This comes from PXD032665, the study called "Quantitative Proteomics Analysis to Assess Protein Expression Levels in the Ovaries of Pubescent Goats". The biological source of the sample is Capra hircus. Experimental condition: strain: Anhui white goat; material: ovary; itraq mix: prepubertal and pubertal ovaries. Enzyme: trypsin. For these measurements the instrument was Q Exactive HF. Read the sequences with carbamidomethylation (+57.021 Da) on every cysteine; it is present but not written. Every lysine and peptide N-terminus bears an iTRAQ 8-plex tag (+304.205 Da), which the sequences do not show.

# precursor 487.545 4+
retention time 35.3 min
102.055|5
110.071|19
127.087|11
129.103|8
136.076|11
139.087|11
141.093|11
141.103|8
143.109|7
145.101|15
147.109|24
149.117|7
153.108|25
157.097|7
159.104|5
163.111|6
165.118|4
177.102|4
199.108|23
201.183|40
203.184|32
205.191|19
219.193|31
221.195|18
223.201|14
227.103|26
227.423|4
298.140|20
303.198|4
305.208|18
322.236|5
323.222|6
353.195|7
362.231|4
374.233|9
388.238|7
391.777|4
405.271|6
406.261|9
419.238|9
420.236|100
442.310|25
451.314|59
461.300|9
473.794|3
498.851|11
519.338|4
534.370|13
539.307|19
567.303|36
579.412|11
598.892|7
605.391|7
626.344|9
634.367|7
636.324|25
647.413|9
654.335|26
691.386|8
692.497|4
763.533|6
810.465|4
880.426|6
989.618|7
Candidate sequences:
1) DFSPEALKK [99%]
Modified residues: only the fixed ones | Monoisotopic mass: 1946.1605 Da | Intensity explained: 42% | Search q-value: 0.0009 | Precursor neutral mass: 1946.151 Da
Assignments: 102.055: immonium E, 298.140: int(PEA), 305.208: intact tag, 420.236: b1, 442.310: y2^2, 451.314: y1, 498.851: y3^2, 534.370: y4^2, 539.307: a2, 567.303: b2, 598.892: y5^2, 626.344: a3, 636.324: b3-H2O, 647.413: y6^2, 654.335: b3, 880.426: b5